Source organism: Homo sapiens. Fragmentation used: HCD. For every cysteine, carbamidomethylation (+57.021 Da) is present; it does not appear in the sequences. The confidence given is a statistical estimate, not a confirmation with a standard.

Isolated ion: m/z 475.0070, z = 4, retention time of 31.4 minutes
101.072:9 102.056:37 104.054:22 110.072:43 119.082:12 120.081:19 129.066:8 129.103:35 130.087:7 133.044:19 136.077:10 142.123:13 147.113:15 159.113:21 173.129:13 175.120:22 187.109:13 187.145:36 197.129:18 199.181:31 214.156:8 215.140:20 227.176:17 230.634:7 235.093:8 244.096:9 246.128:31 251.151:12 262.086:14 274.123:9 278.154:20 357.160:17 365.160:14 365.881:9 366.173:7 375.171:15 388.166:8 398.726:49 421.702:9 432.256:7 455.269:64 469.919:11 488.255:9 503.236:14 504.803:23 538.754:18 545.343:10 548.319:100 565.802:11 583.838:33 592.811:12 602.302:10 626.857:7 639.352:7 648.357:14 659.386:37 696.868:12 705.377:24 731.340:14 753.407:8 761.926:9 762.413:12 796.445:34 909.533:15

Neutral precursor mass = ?
The expression (m/z − 1.00728) × 4 evaluates to 1895.999 Da.

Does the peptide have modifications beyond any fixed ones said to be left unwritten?
No, there is none to report.

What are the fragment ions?
102.056 is imm(E), 110.072 is imm(H), 133.044 is imm(C(cam)), 159.113 is internal SV-CO, 175.120 is y1, 187.109 is internal SV, 187.145 is a2, 197.129 is b2-H2O, 215.140 is b2, 244.096 is internal NE, 246.128 is internal CL-CO, 251.151 is internal LH, 262.086 is internal TC, 274.123 is internal CL, 357.160 is b3-H2O, 365.881 is y9(3+), 375.171 is b3, 388.166 is internal CLN, 398.726 is y6(2+), 432.256 is y3, 455.269 is y7(2+), 488.255 is b4, 504.803 is y8(2+), 545.343 is y4, 548.319 is y9(2+), 583.838 is y10(2+), 602.302 is b5, 639.352 is y11-H2O(2+), 648.357 is y11(2+), 659.386 is y5, 696.868 is y12-NH3(2+), 705.377 is y12(2+), 731.340 is b6, 753.407 is y13-NH3(2+), 761.926 is y13(2+), 796.445 is y6, 909.533 is y7

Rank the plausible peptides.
{"LTCLNEASVLHNLKER": "high"}

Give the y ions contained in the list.
y1, y3, y4, y5, y6, y7, y8, y9, y10, y11, y12 and y13.

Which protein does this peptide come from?
Myosin-9 (MYH9, P35579), residues 89 to 104.